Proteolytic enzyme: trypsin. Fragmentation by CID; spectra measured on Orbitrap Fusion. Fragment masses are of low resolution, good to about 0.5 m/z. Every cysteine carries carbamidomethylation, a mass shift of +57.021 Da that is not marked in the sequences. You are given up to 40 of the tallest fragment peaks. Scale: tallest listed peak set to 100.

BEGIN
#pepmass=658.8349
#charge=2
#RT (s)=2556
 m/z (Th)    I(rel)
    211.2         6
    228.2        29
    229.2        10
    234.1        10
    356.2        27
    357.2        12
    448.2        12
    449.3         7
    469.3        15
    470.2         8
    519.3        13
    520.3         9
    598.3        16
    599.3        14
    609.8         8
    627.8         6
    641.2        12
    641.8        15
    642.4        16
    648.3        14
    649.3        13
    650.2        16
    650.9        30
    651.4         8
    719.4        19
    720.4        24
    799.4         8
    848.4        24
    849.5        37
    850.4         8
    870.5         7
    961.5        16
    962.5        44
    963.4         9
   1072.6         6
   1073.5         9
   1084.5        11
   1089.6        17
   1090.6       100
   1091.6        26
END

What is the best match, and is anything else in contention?
VQQLEAEADVSK - high, 99%

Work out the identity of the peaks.
b2-17 at 211.2, b2 at 228.2, y2 at 234.1, b3 at 356.2, y4 at 448.2, b4 at 469.3, y5 at 519.3, b5 at 598.3, y6 at 648.3, y7 at 719.4, y8 at 848.4, y9 at 961.5, y10-17 at 1072.6, y10 at 1089.6

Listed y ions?
y2, y4, y5, y6, y7, y8, y9 and y10.

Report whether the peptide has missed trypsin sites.
There are none.

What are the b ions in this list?
b2, b3, b4 and b5.

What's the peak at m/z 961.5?
The ion observed at m/z 961.5 is y9. It represents the last 9 residues (LEAEADVSK), charge 1+.